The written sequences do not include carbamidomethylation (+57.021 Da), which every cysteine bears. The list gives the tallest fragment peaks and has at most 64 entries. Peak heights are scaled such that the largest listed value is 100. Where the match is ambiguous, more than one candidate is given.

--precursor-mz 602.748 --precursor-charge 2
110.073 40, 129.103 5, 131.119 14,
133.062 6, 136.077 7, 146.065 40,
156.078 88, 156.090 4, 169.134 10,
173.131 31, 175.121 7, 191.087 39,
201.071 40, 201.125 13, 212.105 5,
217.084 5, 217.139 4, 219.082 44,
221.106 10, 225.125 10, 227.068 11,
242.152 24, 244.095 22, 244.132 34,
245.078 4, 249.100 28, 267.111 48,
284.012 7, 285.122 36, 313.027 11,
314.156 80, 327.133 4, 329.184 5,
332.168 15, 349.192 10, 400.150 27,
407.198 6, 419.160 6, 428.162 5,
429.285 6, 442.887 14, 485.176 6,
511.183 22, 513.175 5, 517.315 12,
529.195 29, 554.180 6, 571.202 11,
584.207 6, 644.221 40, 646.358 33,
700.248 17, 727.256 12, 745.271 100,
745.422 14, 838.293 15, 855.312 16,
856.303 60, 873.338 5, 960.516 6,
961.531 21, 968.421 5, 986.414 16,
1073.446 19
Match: MSLQTDEDEH
Reliability: 0.99
Modified residues: none
Cleavages seen: 9 of 9
Protein match: Protein MEMO1 (MEMO1, Q9Y316)
Position in protein: 122-131
Taxon: Homo sapiens
Precursor neutral mass: 1203.481 Da
Order taken from the database: none
Fragment matches: 110.073 -> immonium H; 156.078 -> y1; 173.131 -> internal SL-CO; 191.087 -> a2; 201.071 -> b2-H2O; 201.125 -> internal SL; 217.084 -> internal TD; 219.082 -> b2; 227.068 -> internal DE-H2O; 242.152 -> internal LQ; 245.078 -> internal DE; 267.111 -> y2-H2O; 285.122 -> y2; 314.156 -> b3-H2O; 329.184 -> internal SLQ; 332.168 -> b3; 400.150 -> y3; 428.162 -> y7-H2O^2; 511.183 -> y4-H2O; 529.195 -> y4; 644.221 -> y5; 727.256 -> y6-H2O; 745.271 -> y6; 855.312 -> y7-H2O; 856.303 -> y7-NH3; 873.338 -> y7; 986.414 -> y8; 1073.446 -> y9

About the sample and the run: Sample from Homo sapiens. MS2 fragmentation method: HCD.